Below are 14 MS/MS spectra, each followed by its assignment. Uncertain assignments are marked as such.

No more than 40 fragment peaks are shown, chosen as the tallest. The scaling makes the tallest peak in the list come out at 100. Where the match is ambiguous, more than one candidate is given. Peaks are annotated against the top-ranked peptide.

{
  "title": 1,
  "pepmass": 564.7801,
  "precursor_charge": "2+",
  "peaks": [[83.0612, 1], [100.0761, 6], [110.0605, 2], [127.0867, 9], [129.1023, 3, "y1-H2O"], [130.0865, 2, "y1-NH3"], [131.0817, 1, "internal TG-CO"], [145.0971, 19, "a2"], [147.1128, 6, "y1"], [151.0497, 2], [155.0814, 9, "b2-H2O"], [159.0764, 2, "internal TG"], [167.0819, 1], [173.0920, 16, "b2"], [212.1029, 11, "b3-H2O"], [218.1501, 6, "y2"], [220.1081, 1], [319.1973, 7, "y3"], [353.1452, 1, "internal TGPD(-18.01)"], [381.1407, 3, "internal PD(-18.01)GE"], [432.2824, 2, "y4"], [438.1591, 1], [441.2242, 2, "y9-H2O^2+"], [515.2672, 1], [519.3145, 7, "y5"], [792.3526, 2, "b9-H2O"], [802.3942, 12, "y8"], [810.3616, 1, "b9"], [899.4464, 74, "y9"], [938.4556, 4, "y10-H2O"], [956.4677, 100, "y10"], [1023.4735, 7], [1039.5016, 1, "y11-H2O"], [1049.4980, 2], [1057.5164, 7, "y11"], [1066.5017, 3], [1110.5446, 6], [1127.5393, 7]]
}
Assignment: ATGPD(-18.01)GESLTAK
Match confidence: favoured
Other possibilities: ATGPDGE(-18.01)SLTAK [outside chance]
Too few site-determining ions to place the modification firmly.

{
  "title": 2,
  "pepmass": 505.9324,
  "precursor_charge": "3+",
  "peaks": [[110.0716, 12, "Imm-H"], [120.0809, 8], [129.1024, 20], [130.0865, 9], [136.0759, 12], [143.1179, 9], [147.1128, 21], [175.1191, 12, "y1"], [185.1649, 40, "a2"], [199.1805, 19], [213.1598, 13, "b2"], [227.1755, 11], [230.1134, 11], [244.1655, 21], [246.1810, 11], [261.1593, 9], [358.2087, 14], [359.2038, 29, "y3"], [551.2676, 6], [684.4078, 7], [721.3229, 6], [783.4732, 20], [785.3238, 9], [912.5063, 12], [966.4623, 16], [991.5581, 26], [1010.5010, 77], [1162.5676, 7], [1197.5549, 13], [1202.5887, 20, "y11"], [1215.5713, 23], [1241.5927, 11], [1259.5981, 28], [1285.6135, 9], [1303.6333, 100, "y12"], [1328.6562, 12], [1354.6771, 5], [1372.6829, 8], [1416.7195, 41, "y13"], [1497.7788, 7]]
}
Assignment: VLTTGINGELHPSR with a sodium ion in place of a proton (+21.982 Da); the site is not settled
Match confidence: uncertain

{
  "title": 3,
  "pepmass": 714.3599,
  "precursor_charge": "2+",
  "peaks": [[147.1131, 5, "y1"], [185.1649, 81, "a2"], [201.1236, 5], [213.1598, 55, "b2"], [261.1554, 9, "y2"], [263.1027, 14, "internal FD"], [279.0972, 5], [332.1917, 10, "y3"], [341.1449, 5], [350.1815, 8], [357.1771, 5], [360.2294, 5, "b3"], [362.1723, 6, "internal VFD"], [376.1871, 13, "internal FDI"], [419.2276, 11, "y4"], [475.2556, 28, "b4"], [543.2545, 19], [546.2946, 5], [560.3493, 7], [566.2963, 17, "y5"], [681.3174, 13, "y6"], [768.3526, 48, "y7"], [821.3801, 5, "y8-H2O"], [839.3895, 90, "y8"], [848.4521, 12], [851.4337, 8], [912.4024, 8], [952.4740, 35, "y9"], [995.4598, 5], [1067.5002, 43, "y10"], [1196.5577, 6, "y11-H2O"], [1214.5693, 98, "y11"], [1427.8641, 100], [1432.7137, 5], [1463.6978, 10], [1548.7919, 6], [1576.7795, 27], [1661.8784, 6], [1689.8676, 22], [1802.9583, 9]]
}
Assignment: LVFDIASDFSANK isolated at M+1
Match confidence: secure
Chemical formula: C65H99N15O21
Theoretical neutral mass: 1425.7140 Da
Intensity explained: 68%
Cleavages seen: 11 of 12

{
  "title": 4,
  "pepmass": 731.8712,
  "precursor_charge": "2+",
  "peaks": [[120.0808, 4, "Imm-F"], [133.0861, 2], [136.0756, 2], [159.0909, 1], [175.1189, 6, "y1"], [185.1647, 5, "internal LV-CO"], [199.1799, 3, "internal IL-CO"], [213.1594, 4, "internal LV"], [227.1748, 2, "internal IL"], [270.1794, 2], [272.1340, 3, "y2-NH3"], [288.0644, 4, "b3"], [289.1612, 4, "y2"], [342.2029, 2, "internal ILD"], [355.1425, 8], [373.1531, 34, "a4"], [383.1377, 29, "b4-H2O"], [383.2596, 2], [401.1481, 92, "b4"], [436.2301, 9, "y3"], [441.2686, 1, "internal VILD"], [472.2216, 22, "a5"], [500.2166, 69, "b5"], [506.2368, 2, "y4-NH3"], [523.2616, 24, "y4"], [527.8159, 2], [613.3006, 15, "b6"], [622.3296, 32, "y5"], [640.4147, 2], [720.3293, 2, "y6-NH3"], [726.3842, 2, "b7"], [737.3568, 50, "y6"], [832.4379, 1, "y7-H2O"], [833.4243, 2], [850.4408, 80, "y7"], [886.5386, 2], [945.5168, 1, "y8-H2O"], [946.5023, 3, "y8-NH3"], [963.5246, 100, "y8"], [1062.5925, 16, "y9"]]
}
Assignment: C(+39.99)GSLVILDVSFNR
Match confidence: favoured

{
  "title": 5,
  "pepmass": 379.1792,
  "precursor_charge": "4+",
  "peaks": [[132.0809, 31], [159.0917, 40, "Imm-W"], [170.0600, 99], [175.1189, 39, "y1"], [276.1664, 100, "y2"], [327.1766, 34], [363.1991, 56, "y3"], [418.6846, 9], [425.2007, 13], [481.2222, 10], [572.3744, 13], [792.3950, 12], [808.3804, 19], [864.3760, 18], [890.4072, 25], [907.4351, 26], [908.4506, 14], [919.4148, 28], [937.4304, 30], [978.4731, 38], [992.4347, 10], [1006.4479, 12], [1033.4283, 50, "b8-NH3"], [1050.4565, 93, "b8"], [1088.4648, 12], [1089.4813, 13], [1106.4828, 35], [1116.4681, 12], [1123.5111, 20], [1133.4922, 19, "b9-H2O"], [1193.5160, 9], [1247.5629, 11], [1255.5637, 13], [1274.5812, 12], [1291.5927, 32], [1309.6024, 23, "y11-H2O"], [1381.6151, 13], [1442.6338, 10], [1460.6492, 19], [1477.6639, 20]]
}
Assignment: WELLQQVDTSTR plus a calcium ion in place of two protons (+37.947 Da), site not determined
Match confidence: uncertain

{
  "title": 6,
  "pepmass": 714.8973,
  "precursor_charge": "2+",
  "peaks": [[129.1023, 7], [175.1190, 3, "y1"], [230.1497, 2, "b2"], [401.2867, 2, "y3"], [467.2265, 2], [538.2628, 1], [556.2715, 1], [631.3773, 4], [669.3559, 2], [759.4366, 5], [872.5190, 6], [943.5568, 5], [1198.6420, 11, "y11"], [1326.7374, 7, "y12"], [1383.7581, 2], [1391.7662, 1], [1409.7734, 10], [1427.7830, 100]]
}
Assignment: TKQGGALQNELIR isolated at M+1
Match confidence: favoured

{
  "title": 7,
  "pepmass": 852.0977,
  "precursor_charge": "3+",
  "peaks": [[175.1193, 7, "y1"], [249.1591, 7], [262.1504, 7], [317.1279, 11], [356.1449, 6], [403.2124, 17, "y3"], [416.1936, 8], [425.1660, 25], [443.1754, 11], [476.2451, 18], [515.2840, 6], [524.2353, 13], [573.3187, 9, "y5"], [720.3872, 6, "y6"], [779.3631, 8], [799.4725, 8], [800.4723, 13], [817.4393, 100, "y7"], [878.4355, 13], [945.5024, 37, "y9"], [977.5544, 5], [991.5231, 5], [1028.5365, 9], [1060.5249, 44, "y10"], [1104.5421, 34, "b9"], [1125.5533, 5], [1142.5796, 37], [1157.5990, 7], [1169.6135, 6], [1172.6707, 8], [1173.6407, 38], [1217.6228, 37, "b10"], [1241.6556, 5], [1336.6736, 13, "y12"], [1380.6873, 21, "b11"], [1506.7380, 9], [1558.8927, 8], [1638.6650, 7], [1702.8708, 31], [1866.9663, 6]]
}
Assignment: KPELYIEC(+57.02)ALYIDGAPFGLPMR isolated at M+1
Match confidence: probable
Chemical formula: C118H181N27O32S2
Theoretical neutral mass: 2552.2807 Da
Intensity explained: 49%
Cleavages seen: 10 of 21

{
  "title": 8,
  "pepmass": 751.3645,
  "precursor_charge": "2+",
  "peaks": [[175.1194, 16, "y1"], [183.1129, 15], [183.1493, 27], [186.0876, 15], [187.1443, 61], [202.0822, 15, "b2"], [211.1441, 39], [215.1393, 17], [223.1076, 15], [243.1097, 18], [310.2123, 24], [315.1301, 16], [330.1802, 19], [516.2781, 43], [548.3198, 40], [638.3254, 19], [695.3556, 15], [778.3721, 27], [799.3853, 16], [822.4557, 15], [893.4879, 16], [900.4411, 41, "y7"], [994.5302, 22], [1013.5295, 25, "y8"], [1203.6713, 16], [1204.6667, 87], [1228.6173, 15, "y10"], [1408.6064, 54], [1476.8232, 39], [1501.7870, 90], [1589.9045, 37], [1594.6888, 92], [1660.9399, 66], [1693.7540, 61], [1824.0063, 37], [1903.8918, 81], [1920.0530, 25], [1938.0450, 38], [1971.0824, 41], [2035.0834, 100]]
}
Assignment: NSASQLTFC(+57.02)GLFR isolated at M+1
Match confidence: probable
Chemical formula: C65H101N19O20S
Theoretical neutral mass: 1499.7191 Da
Intensity explained: 8%
Cleavages seen: 5 of 12

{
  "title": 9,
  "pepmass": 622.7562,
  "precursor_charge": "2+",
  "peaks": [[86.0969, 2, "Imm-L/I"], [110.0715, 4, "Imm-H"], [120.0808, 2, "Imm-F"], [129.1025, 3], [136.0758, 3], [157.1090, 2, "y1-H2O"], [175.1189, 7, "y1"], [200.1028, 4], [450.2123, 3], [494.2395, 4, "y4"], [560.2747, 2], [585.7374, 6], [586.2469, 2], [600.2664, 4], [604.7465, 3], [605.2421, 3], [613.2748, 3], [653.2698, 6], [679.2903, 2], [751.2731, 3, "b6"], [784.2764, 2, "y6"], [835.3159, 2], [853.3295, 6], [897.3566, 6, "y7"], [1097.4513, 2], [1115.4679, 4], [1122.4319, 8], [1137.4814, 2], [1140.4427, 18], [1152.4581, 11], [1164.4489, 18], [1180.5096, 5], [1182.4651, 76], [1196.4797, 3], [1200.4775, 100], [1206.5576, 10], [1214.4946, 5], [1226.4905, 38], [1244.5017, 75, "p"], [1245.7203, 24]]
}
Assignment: FAELHDTSMR with a calcium ion in place of two protons (+37.947 Da); the site is not settled
Match confidence: uncertain

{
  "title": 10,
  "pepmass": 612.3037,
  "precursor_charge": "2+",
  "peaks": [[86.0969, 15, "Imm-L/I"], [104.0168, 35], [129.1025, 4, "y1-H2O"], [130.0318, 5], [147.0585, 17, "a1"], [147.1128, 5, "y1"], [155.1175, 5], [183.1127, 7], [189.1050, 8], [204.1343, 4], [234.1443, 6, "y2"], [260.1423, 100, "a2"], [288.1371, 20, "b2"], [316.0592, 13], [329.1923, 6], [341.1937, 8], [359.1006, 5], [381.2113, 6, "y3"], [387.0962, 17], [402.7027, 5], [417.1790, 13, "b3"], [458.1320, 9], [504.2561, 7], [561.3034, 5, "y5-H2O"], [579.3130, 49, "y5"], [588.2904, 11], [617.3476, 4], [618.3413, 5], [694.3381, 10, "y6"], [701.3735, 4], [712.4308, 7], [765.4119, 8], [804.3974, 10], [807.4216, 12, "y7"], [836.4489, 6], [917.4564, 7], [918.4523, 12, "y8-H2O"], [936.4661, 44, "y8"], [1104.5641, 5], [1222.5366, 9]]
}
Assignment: C(+71.04)IELDPTFSK
Match confidence: favoured

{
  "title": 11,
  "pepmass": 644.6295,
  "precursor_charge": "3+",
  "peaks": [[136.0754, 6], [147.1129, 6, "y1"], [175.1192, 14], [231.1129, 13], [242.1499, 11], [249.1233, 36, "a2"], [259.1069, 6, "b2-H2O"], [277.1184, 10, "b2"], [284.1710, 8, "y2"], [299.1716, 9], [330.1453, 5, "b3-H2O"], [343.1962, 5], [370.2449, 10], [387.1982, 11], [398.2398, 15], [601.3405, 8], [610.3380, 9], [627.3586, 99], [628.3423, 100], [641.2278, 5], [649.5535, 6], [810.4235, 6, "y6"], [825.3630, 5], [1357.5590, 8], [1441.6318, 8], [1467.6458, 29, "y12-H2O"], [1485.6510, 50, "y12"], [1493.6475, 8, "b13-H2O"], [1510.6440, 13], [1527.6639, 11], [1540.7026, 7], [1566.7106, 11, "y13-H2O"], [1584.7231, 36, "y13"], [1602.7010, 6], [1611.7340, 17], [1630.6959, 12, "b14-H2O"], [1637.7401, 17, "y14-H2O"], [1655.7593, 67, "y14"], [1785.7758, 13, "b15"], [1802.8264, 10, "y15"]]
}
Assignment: EFAVGNVETHFIEHHK, carrying a potassium ion in place of a proton (+37.956 Da) at an undetermined site
Match confidence: uncertain

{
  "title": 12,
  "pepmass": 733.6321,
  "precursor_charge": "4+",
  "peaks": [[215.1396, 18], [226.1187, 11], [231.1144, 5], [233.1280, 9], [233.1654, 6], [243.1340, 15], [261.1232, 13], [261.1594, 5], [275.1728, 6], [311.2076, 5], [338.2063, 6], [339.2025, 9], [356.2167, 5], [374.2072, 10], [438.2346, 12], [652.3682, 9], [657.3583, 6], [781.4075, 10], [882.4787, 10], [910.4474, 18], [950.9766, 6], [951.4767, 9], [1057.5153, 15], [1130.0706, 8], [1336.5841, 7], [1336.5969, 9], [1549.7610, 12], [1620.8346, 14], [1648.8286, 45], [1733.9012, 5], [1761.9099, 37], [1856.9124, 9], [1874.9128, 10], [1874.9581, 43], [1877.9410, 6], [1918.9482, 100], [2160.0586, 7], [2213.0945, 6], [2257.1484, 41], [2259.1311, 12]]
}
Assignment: unknown

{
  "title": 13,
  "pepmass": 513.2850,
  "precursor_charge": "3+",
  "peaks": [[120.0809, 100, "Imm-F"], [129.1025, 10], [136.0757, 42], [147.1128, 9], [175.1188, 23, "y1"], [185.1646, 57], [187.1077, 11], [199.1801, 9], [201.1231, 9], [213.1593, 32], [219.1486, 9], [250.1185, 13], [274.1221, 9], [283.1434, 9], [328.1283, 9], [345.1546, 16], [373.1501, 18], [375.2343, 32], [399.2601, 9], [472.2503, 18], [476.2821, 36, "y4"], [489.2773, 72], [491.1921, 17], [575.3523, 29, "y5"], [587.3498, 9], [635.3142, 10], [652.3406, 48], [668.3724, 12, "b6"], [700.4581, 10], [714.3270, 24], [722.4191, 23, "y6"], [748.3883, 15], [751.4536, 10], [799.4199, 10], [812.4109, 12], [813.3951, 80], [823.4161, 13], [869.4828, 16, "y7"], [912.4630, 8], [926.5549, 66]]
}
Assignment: NKPTVQFFVSLTR isolated at M+1
Match confidence: favoured
Other possibilities: N(+0.98)KPTVQFFVSLTR [outside chance]
Deamidation and a 13C precursor both add about 1 Da.

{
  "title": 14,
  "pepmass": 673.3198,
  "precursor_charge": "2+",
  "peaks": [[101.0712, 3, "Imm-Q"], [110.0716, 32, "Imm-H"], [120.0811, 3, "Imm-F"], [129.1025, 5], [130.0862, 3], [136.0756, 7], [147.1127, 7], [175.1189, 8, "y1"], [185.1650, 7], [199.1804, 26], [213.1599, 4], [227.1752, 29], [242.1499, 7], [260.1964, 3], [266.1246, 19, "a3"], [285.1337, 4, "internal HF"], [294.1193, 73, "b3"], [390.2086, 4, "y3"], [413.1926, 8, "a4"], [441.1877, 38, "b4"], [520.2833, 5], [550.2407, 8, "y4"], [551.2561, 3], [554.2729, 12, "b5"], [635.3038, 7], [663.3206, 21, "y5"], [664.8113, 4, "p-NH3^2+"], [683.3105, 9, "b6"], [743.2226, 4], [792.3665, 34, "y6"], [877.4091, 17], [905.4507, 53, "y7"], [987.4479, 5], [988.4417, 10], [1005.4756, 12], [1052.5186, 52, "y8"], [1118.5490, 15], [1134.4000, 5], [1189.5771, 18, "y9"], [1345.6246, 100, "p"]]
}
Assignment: (+27.99)-GAHFIELC(+57.02)SQR
Match confidence: probable
Chemical formula: C57H88N18O18S
Theoretical neutral mass: 1344.6245 Da
Intensity explained: 74%
Cleavages seen: 8 of 10

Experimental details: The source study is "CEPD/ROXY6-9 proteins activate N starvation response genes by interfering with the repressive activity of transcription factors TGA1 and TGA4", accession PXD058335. The sample comes from Arabidopsis thaliana. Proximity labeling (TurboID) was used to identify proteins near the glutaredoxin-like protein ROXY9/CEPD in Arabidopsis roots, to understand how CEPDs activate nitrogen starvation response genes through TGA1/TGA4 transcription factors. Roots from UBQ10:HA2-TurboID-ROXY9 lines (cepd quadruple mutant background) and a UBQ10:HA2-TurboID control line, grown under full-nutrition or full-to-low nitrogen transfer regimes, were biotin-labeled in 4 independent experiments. Proteolysis was carried out with trypsin. What were the spectra measured on? Q Exactive HF. Charge deconvolution was applied to those fragments whose charge was readable.